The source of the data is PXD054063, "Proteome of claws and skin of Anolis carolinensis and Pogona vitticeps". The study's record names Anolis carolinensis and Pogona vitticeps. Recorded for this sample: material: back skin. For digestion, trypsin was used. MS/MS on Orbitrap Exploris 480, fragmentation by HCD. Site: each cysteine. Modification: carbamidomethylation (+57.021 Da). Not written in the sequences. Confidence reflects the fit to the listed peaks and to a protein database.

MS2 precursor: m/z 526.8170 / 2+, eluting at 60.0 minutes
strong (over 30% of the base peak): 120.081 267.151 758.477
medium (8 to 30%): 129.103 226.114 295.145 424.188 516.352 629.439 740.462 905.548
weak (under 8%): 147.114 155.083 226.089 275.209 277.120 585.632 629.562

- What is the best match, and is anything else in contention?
  1. FFELAGLKK	0.90

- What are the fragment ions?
  y1 at 147.114; y2 at 275.209; y5 at 516.352; y6 at 629.439; y7 at 758.477; y8 at 905.548; b2 at 295.145; b3 at 424.188; y1-H2O at 129.103; y7-H2O at 740.462; a2 at 267.151; FE internal at 277.120; imm(F) at 120.081

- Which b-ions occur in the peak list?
  b2 and b3.